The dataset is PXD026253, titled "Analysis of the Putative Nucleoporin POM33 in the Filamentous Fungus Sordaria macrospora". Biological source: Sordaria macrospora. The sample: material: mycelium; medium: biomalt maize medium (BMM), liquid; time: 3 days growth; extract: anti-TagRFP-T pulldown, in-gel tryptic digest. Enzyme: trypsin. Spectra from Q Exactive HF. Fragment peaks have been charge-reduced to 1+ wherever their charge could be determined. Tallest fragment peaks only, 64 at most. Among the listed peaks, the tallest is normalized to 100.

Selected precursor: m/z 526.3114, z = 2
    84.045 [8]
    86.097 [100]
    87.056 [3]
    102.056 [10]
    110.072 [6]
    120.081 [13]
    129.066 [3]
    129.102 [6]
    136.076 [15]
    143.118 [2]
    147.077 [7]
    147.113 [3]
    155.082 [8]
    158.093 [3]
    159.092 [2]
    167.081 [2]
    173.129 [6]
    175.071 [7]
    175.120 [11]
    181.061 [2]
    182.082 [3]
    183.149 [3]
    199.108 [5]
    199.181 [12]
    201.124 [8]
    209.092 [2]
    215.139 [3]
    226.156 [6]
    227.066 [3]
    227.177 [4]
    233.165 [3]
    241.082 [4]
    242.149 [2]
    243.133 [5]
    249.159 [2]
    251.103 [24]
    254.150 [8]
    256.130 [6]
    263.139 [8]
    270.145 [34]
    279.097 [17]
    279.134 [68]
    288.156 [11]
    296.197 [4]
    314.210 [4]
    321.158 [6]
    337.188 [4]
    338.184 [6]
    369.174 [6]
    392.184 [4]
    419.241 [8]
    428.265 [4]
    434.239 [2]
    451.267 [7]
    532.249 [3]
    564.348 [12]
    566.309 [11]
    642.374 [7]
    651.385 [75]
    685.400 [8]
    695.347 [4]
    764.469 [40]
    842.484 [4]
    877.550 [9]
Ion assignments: y1 175.120, y2 338.184, y3 451.267, y4 564.348, y5 651.385, y6 764.469, y7 877.550, b2 175.071, b3 288.156, y1-NH3 158.093, y2-NH3 321.158, y3-NH3 434.239, b3-H2O 270.145, a2 147.077, internal SL-CO 173.129, internal LI-CO 199.181, internal SL 201.124, internal LI 227.177, internal SLI-H2O 296.197, internal SLI 314.210, imm L/I 86.097, imm Y 136.076
ID: SSLISLLYR
How sure: 99%
Intensity explained: 56%; Bond coverage: 7 of 8; Species: Sordaria macrospora